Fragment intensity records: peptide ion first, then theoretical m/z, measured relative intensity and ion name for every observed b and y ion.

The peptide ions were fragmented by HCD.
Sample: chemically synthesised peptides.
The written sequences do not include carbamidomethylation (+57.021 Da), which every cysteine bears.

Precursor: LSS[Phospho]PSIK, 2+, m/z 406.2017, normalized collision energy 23
147.1128	42	y1
201.1234	6	b2
222.6445	7	y4++
260.1969	10	y2
347.2289	7	y3
444.2816	41	y4
665.2906	9	b6
698.3121	100	y6

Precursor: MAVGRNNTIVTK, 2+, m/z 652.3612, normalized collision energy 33
147.1128	45	y1
203.0849	20	b2
248.1605	100	y2
302.1533	5	b3
347.2289	37	y3
372.1845	3	b7++
422.7083	41	b8++
460.3130	5	y4
479.2504	11	b9++
515.2759	6	b5
528.7845	3	b10++
551.3224	8	y10++
579.3084	4	b11++
586.8409	4	y11++
629.3188	3	b6
743.3617	6	b7
844.4094	50	b8
957.4935	75	b9
1002.5691	6	y9
1056.5619	86	b10
1101.6375	5	y10
1157.6095	21	b11
1172.6746	3	y11

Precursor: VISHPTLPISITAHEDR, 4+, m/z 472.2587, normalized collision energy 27
175.1190	13	y1
213.1598	24	b2
278.6273	13	y4++
290.1459	6	y2
314.1459	9	y5++
318.1792	12	b6++
364.6697	27	y6++
380.1999	100	y10+++
419.1885	12	y3
421.2118	15	y7++
423.2476	5	b8++
437.2507	12	b4
464.7278	85	y8++
483.9281	18	y13+++
521.2698	26	y9++
529.6144	24	y14+++
556.2474	24	y4
558.6251	45	y15+++
569.7962	95	y10++
571.3053	4	b16+++
596.3197	56	y16+++
626.3383	16	y11++
627.2845	21	y5
630.3715	14	b12++
635.3511	25	b6
725.3884	97	y13++
728.3322	47	y6
748.4352	34	b7
841.4163	9	y7
928.4483	31	y8
1138.5851	18	y10